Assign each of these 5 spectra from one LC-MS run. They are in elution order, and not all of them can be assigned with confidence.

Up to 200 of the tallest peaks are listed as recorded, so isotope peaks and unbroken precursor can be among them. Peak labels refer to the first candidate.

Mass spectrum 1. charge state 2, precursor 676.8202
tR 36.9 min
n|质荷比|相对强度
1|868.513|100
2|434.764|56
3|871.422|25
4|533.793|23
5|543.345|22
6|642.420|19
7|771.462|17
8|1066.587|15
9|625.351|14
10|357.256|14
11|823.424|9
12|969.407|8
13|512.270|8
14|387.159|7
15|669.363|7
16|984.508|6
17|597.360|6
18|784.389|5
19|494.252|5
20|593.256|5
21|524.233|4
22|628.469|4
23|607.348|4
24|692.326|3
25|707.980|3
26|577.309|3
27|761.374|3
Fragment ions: 357.256 is y(3), 387.159 is b(4)-H3PO4, 434.764 is y(8)^2+, 512.270 is internal PEVSV, 533.793 is y(10)-H3PO4^2+, 543.345 is y(5), 577.309 is y(11)-H3PO4^2+, 642.420 is y(6), 771.462 is y(7), 868.513 is y(8), 1066.587 is y(10)-H3PO4
Potential peptides:
1. TSS[Phospho]EPEVSVLPK (strong)
Mass error: -1.0 ppm | Explained intensity: 72% | Backbone bonds with an ion: 5 of 11 | Observed mass: 1351.626 Da

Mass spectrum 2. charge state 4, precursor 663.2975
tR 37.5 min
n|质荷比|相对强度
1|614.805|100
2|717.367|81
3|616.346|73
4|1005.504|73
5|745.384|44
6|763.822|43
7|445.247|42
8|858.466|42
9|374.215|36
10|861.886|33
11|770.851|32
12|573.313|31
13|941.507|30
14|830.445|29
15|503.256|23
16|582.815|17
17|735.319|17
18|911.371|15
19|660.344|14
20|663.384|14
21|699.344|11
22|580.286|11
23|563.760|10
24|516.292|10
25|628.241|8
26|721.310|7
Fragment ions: 374.215 is y(4), 445.247 is y(5), 516.292 is y(6), 573.313 is y(7), 660.344 is y(8), 699.344 is y(9)-H2O, 717.367 is y(9), 763.822 is b(14)-H3PO4^2+, 830.445 is y(10), 861.886 is b(16)-H3PO4^2+
Potential peptides:
1. GPPDFSSDEEREPT[Phospho]PVLGSGAAAAGR (weak)
2. GPPDFS[Phospho]SDEEREPTPVLGSGAAAAGR (very weak)
3. GPPDFSS[Phospho]DEEREPTPVLGSGAAAAGR (very weak)
The doubt is over which residue is modified.
Observed mass: 2649.161 Da

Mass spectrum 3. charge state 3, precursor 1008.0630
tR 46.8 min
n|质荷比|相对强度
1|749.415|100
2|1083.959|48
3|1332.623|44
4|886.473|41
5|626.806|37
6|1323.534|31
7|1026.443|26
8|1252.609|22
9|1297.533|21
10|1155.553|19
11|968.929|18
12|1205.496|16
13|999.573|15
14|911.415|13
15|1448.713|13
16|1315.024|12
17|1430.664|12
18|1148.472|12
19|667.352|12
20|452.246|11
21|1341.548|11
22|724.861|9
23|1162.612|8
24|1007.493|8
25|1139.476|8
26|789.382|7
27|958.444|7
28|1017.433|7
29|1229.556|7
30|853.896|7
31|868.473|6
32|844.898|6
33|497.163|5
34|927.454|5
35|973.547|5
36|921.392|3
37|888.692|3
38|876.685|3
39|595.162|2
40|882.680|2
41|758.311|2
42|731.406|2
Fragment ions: 452.246 is y(4), 667.352 is y(12)^2+, 724.861 is y(13)^2+, 731.406 is y(7)-H2O, 749.415 is y(7), 789.382 is y(14)^2+, 844.898 is y(15)-H2O^2+, 853.896 is y(15)^2+, 868.473 is y(8)-H2O, 886.473 is y(8), 911.415 is y(16)^2+, 968.929 is y(17)^2+, 999.573 is y(9), 1017.433 is y(18)-H2O^2+, 1026.443 is y(18)^2+, 1083.959 is y(19)^2+, 1139.476 is y(20)-H2O^2+, 1148.472 is y(20)^2+, 1162.612 is y(10), 1205.496 is y(21)^2+, 1297.533 is y(23)-H3PO4^2+, 1448.713 is y(13)
Potential peptides:
1. SGVSS[Phospho]DNEDDDDEEDGNYLHPSLFASK (weak)
2. SGVS[Phospho]SDNEDDDDEEDGNYLHPSLFASK (weak)
3. S[Phospho]GVSSDNEDDDDEEDGNYLHPSLFASK (very weak)
The doubt is over which residue is modified.
Observed mass: 3021.167 Da

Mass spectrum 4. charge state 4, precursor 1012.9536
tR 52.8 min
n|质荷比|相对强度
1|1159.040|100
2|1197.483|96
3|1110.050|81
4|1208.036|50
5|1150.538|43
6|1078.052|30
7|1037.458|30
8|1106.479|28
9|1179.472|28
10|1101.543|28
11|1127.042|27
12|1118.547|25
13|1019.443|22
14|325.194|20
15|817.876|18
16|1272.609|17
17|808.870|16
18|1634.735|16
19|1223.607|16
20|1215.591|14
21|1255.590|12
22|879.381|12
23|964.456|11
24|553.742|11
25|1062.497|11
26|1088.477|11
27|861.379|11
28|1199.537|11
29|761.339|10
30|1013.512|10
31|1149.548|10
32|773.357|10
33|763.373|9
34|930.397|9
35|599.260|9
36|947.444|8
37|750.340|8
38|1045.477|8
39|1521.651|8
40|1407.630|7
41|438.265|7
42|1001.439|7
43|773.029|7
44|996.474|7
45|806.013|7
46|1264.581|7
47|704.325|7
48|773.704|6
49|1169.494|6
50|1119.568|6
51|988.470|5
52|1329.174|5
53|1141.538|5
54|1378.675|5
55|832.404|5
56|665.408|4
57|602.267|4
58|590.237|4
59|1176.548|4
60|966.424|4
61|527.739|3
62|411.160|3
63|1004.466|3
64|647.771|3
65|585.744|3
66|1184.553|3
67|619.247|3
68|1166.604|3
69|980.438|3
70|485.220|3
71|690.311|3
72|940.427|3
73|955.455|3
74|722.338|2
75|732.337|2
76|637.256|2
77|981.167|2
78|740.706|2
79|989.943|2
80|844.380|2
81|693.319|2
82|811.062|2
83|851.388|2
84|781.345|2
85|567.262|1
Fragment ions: 411.160 is y(3), 485.220 is internal C[Carbamidomethyl]PLN, 567.262 is y(4), 590.237 is b(11)-H2O^2+, 619.247 is b(6)-H2O, 637.256 is b(6), 647.771 is b(12)^2+, 665.408 is y(6)-H3PO4, 693.319 is internal PTDHLE, 704.325 is b(13)^2+, 732.337 is b(7)-H2O, 750.340 is b(7), 761.339 is b(14)^2+, 763.373 is y(6), 808.870 is b(15)-H2O^2+, 817.876 is b(15)^2+, 832.404 is y(7)-H3PO4, 851.388 is a(8), 861.379 is b(8)-H2O, 879.381 is b(8), 930.397 is y(7), 966.424 is b(9), 988.470 is precursor-H3PO4^4+, 989.943 is y(17)-H3PO4^2+, 1019.443 is b(10)-H2O, 1037.458 is b(10), 1159.040 is y(20)-H3PO4^2+, 1169.494 is a(11), 1179.472 is b(11)-H2O, 1197.483 is b(11), 1199.537 is y(20)-NH3^2+, 1208.036 is y(20)^2+, 1215.591 is y(21)-H3PO4^2+, 1255.590 is b(23)^2+, 1264.581 is y(21)^2+, 1272.609 is y(22)-H3PO4^2+, 1329.174 is y(23)-H3PO4^2+, 1407.630 is b(13), 1521.651 is b(14), 1634.735 is b(15)
Potential peptides:
1. EGPTDHLESAC[Carbamidomethyl]PLNLPLQNNHTAADM[Oxidation]YLS[Phospho]PVRS[Phospho]PK (strong)
Mass error: -1.1 ppm | Explained intensity: 53% | Backbone bonds with an ion: 15 of 34 | Observed mass: 4047.785 Da

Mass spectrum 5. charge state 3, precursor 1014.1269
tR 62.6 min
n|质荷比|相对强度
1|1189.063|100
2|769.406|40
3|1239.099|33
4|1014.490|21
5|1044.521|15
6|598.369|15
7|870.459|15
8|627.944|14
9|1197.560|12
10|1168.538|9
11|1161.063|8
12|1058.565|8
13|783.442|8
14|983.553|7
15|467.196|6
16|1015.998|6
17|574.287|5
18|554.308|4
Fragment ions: 467.196 is b(4), 769.406 is y(7), 870.459 is y(8), 983.553 is y(9), 1015.998 is y(17)^2+, 1044.521 is y(18)^2+, 1189.063 is y(21)-H3PO4^2+
Potential peptides:
1. ATFM[Oxidation]VGS[Phospho]YGPRPEEYEFLTPVEEAPK (strong)
Mass error: -0.8 ppm | Explained intensity: 58% | Backbone bonds with an ion: 6 of 25 | Observed mass: 3039.359 Da

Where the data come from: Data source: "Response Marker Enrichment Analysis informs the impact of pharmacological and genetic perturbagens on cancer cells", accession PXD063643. The sample was prepared from Homo sapiens. The sample: strain: P31/FUJ; material: acute myeloid leukaemia cell line cells; health: acute myeloid leukaemia; treatment: cytarabine; dose: 2 µM; time: 2 h; extract: phosphopeptide enrichment (TiO2). Proteolysis: trypsin. Instrument: Q Exactive.